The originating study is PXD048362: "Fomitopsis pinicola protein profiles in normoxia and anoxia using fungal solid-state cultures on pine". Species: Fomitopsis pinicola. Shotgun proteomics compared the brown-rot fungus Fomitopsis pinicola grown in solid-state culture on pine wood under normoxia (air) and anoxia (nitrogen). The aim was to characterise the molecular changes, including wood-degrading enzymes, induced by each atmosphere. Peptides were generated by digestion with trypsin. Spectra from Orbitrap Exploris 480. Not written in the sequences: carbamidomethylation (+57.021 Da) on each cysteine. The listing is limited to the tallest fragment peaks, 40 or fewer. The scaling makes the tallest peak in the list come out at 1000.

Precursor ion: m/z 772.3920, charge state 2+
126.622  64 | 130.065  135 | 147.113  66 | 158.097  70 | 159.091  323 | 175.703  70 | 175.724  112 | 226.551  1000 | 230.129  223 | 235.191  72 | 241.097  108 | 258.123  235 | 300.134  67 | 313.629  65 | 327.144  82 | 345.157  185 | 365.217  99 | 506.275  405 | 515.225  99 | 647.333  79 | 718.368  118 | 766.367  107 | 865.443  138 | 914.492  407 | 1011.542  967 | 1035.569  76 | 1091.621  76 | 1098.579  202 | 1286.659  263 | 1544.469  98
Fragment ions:
y1: 147.113
y6: 647.333
y7: 718.368
y9: 914.492
y10: 1011.542
y10 2+: 506.275
y11: 1098.579
y13: 1286.659
b2: 258.123
b3: 345.157
b3-H2O: 327.144
b5-H2O: 515.225
a2: 230.129
internal PPVA: 365.217
immonium W: 159.091
Proposed peptides:
* WASTSPPVASGEQVK - 99%
Mods: none
Monoisotopic mass: 1542.7678 Da
Precursor mass error: +1.1 ppm
Explained intensity: 62%
Protein match: Dihydroxyacetone kinase (FOMPIDRAFT_1023465, S8FHL0)
Residues: 356-370
Residues whose order the peaks leave open: W1-A2, P7-V8, S10-V14